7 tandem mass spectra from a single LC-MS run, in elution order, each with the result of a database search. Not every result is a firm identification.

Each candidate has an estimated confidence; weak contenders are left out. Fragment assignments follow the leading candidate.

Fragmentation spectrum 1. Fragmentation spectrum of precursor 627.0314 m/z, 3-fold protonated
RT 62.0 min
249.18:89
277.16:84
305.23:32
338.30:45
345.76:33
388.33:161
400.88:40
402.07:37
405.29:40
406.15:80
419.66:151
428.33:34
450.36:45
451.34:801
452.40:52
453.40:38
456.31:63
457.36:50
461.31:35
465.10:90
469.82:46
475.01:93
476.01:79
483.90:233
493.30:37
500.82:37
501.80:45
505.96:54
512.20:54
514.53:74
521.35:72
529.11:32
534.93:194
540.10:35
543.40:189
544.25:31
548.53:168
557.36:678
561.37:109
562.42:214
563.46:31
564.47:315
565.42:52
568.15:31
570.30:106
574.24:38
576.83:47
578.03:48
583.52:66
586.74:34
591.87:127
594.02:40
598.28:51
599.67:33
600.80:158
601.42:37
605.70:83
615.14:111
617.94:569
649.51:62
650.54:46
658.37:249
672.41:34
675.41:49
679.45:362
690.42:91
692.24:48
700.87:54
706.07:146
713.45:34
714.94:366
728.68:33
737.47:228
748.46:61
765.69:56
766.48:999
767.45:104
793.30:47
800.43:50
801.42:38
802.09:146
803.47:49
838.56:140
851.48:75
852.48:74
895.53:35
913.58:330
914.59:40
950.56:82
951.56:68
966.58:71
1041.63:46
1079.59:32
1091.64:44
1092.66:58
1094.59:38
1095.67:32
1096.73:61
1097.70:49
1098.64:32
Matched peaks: y1 451.34, y2 564.47, y3 679.45, y4 766.48, y5 913.58, y6 1041.63, y6^2+ 521.35, y7^2+ 737.47, y8^2+ 802.09, b2 277.16, b3 406.15, b4 838.56, b4^2+ 419.66, b5 966.58, b5^2+ 483.90, b6^2+ 557.36, b7^2+ 600.80, b8^2+ 658.37, b9^2+ 714.94, y4-H2O 748.46, b5-H2O^2+ 475.01, b6-H2O^2+ 548.53, b7-H2O^2+ 591.87, b9-H2O^2+ 706.07, a2 249.18, y1 13C 452.40, y2 13C 565.42, y4 13C 767.45, y5 13C 914.59
Rank 1: YLEK[TMTpro]QFSDLK[TMTpro] (confidence 0.99)
Theoretical neutral mass: 1878.0748 Da
Backbone bonds with an ion: 8 of 9
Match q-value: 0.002

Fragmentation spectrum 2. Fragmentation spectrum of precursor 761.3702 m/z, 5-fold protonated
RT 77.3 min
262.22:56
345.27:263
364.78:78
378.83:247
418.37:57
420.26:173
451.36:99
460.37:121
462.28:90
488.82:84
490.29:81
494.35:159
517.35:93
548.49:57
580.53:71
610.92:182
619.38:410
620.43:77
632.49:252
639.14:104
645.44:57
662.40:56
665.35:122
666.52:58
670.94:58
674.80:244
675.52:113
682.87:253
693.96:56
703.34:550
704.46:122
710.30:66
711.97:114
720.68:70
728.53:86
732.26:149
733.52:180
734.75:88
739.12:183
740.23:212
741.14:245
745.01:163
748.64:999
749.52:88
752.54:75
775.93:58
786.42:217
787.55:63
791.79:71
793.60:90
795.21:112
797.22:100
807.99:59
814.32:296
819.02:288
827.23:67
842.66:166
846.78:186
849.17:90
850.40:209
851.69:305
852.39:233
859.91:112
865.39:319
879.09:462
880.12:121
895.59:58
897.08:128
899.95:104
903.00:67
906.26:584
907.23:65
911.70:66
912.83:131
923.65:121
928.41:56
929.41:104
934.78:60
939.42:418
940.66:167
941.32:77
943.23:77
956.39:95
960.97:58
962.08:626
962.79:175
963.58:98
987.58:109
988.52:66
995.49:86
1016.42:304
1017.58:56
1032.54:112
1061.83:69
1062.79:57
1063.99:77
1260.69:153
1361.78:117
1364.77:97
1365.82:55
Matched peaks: y3 345.27, y6 632.49, y7 703.34, y8 850.40, y9 987.58, y9^2+ 494.35, y13^2+ 710.30, y25^3+ 962.08, b1 420.26, b3 619.38, b4^2+ 378.83, b6^2+ 488.82, b7^2+ 517.35, b9^2+ 674.80, b12^2+ 879.09, b13^2+ 928.41, b19^3+ 851.69, b20^3+ 906.26, b21^3+ 939.42, y4 or b5^2+ 460.37, y26^3+ or b7-NH3 1016.42, b3 13C 620.43, y7 13C 704.46, y9 13C 988.52
Rank 1: [TMTpro]-DAQHYGGWEHRDVHNIYGLYVHM[Oxidation]ATADGLR picked at isotope +1 (confidence 0.95)
Theoretical neutral mass: 3800.8191 Da
Backbone bonds with an ion: 17 of 29
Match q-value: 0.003

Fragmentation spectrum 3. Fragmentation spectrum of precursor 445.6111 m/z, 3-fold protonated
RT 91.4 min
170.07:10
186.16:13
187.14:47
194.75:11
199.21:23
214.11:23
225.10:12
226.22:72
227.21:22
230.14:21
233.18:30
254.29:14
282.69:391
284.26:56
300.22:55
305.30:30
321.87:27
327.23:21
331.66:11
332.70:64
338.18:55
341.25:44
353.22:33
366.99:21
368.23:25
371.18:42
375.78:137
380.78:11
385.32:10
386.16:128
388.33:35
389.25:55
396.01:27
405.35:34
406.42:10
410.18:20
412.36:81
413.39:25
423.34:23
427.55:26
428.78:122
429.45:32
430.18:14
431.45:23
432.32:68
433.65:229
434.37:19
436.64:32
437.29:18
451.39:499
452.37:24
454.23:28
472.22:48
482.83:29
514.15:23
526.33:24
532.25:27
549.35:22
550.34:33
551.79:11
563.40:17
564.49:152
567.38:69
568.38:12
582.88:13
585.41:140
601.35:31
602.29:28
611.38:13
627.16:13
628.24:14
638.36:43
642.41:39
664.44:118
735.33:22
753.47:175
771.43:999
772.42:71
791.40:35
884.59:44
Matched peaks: y1 451.39, y2 564.49, y2^2+ 282.69, y4^2+ 375.78, y5^2+ 432.32, y6^2+ 482.83, b3 284.26, b6 585.41, b7 642.41, b8 771.43, b8^2+ 386.16, b9 884.59, b6-H2O 567.38, b8-H2O 753.47, y1 13C 452.37, b6-H2O 13C 568.38, b8 13C 772.42
Rank 1: LGLSTLGELK[TMTpro] (confidence 0.99)
Theoretical neutral mass: 1333.8142 Da
Backbone bonds with an ion: 7 of 9
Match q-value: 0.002

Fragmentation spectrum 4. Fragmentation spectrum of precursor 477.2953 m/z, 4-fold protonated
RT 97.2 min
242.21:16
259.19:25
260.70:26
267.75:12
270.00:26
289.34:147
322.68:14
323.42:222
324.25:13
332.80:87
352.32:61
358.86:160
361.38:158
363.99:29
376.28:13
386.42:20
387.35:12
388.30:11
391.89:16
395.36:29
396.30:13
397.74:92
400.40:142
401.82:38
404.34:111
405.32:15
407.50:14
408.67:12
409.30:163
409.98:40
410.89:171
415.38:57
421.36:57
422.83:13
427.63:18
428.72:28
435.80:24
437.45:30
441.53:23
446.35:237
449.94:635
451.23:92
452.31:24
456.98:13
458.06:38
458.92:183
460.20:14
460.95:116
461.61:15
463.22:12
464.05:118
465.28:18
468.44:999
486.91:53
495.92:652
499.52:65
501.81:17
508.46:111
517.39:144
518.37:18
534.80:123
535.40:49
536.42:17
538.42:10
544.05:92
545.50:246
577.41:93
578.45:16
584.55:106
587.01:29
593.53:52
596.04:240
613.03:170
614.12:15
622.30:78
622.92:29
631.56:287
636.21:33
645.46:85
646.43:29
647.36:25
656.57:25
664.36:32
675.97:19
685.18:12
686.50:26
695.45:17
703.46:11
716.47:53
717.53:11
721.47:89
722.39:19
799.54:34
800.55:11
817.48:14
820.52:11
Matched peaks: none made
Rank 1: no reliable match

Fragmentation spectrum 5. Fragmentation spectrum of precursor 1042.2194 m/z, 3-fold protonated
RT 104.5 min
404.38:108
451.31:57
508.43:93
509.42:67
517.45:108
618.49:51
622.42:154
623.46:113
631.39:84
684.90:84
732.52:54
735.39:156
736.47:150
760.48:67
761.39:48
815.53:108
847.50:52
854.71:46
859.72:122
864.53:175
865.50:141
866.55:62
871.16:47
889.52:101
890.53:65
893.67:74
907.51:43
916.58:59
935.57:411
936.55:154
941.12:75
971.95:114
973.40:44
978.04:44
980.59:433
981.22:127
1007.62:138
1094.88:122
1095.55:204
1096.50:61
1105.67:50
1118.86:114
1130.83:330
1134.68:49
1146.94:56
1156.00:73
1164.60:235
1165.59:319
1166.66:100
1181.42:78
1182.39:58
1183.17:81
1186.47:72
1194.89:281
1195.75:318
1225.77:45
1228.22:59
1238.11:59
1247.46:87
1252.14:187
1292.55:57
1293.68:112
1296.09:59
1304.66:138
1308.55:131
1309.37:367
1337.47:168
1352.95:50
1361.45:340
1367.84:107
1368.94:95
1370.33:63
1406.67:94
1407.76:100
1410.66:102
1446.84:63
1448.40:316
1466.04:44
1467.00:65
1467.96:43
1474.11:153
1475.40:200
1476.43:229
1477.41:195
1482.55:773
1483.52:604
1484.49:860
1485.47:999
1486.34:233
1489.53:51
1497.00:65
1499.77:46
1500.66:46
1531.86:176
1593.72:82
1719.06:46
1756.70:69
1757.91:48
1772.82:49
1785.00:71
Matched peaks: y1 451.31, y2 508.43, y7^2+ 684.90, y8 1531.86, y9^2+ 859.72, y10^2+ 916.58, y11^2+ 980.59, y15^2+ 1247.46, b1 404.38, b2 517.45, b3 631.39, b4 760.48, b5 889.52, b7 1164.60, b8 1292.55, b9 1406.67, b12^2+ 1094.88, b14^2+ 1194.89, b16^2+ 1308.55, b17^2+ 1337.47, y5-H2O 847.50, a4 732.52, b5 13C 890.53, b9 13C 1407.76
Rank 1: [TMTpro]-VLNEEC[Carbamidomethyl]DQNWYK[TMTpro]AELN[Deamidated]GK[TMTpro] picked at isotope +1 (confidence 0.80); alternatively [TMTpro]-VLNEEC[Carbamidomethyl]DQN[Deamidated]WYK[TMTpro]AELNGK[TMTpro] picked at isotope +1 (confidence 0.10)

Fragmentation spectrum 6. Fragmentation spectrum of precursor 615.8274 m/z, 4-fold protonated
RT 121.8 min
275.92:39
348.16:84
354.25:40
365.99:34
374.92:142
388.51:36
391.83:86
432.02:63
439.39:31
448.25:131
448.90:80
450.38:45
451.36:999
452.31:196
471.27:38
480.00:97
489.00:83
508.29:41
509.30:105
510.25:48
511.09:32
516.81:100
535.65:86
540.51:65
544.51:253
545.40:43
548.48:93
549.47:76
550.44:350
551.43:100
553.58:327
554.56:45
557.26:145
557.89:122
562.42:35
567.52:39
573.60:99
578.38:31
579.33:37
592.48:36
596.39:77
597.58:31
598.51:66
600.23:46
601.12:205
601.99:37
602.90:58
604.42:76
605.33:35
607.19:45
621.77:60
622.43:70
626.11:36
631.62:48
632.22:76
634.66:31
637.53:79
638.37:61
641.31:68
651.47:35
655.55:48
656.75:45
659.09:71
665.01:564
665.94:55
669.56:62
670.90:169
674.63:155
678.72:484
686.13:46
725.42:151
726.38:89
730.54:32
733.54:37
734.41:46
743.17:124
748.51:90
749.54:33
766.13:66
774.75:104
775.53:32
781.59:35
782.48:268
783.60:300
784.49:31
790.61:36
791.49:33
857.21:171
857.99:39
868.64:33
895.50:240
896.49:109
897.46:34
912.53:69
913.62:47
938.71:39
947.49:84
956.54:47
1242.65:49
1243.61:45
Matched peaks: y1 451.36, y2 550.44, y3 651.47, y4 748.51, y4^2+ 374.92, y6^2+ 489.00, y7^2+ 553.58, y9^2+ 674.63, y10^2+ 783.60, y12^2+ 868.64, b2 509.30, b3 596.39, b4 725.42, b5 782.48, b5^2+ 391.83, b6 895.50, b6^2+ 448.25, b7^2+ 557.26, b8 1242.65, b9^2+ 678.72, b10^2+ 743.17, b12^2+ 857.21, y4-H2O 730.54, y8-H2O^2+ 601.12, b3-H2O 578.38, y1 13C 452.31, b2 13C 510.25, y2 13C 551.43, b3 13C 597.58, b4 13C 726.38, y4 13C 749.54, b6 13C 896.49, b8 13C 1243.61
Rank 1: [TMTpro]-GFSEGLW[Dioxidation]EIENNPTVK[TMTpro] (confidence 0.90)
Theoretical neutral mass: 2459.2829 Da
Backbone bonds with an ion: 13 of 15
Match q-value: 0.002

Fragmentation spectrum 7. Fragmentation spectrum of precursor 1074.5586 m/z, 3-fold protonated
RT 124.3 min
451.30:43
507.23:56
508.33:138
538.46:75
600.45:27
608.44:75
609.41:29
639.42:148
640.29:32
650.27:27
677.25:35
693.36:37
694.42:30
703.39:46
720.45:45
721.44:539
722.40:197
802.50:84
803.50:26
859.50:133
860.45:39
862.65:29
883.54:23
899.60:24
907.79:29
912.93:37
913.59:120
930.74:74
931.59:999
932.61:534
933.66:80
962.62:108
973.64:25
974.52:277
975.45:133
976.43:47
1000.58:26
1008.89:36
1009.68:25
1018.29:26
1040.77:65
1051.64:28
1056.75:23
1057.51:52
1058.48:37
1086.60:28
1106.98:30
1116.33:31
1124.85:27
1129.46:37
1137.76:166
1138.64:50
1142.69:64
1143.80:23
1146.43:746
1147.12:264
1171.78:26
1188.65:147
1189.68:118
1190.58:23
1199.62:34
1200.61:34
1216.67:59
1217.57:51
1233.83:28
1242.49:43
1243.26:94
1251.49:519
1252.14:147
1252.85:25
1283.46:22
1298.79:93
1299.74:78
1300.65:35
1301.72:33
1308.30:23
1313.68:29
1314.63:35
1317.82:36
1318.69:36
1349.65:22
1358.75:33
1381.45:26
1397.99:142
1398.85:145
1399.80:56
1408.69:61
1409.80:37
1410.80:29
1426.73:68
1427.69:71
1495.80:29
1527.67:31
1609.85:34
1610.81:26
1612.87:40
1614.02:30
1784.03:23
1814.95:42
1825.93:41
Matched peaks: y1 451.30, y2 508.33, y3 639.42, y4 802.50, y5 859.50, y6 974.52, y8 1188.65, y10 1408.69, y11 1495.80, y12 1609.85, y14^2+ 912.93, y15^2+ 962.62, y19^2+ 1146.43, y21^2+ 1251.49, b2 507.23, b3 608.44, b4 721.44, b6 931.59, b8 1142.69, b9 1199.62, b10 1298.79, b11 1397.99, b13 1612.87, b4-H2O 703.39, b6-H2O 913.59, b3 13C 609.41, y3 13C 640.29, b4 13C 722.40, y4 13C 803.50, y5 13C 860.45, b6 13C 932.61, y6 13C 975.45, b8 13C 1143.80, y8 13C 1189.68, b10 13C 1299.74, b11 13C 1398.85, y10 13C 1409.80, y12 13C 1610.81, b13 13C 1614.02
Rank 1: [TMTpro]-SDTIPIPNGVVTNNSGYITN[Deamidated]GYMGK[TMTpro] (confidence 0.98)
Theoretical neutral mass: 3220.6571 Da
Backbone bonds with an ion: 18 of 24
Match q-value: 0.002

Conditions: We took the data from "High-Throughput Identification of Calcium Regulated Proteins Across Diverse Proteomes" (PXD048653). Species: Homo sapiens. Proteome integral solubility alteration (PISA) thermal stability assays were used to find proteins whose thermostability changes with calcium, across human cell lysate, yeast lysate and mouse mitochondria. In these runs, HEK293T lysates treated with EGTA, calcium, magnesium or calcium plus magnesium were heated over a 42-62 °C gradient, and the soluble fractions were TMTpro-multiplexed and fractionated. For digestion, trypsin was used. Mass spectrometer: Orbitrap Eclipse. Fragmentation method: CID. Low-resolution MS/MS; allow 0.5 m/z on fragment masses.